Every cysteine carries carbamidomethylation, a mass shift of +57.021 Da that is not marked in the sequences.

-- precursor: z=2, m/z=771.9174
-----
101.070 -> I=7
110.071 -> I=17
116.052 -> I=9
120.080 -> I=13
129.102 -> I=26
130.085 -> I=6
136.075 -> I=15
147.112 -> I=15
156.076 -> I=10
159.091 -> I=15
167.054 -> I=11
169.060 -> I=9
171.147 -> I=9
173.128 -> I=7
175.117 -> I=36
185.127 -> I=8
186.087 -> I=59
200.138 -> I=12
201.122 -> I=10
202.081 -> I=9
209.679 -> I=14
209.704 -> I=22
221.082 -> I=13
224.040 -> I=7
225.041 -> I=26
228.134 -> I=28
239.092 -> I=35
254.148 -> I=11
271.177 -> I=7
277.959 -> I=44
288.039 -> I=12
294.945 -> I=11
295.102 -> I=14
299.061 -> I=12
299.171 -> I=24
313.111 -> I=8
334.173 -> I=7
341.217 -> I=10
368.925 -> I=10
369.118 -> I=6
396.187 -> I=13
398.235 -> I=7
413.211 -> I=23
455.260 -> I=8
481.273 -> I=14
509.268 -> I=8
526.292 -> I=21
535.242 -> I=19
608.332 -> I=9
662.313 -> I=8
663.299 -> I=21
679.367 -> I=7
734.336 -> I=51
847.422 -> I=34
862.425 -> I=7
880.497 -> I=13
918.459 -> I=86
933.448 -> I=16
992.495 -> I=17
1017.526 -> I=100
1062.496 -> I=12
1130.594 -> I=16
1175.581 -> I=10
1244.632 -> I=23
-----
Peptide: ANINIVAIAQGSSER (0.99)
Modified residues: none
Chemical formula: C64H111N21O23
Precursor mass error: +2.6 ppm
Explained intensity: 55%
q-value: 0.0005
Labelled peaks:
  101.070 Imm-Q
  169.060 b2-17
  175.117 y1
  185.127 int AI
  186.087 b2
  200.138 int NI-28
  228.134 int NI
  271.177 a3
  299.171 b3
  341.217 int INI
  396.187 b4-17
  398.235 int NIVA
  413.211 b4
  455.260 int NINI
  509.268 y10^2
  526.292 b5
  535.242 y5
  608.332 b6-17
  663.299 y6
  679.367 y13^2
  734.336 y7
  847.422 y8
  918.459 y9
  1017.526 y10
  1130.594 y11
  1244.632 y12

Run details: Peptides were produced with trypsin as the protease. Spectrometer: Q Exactive HF-X.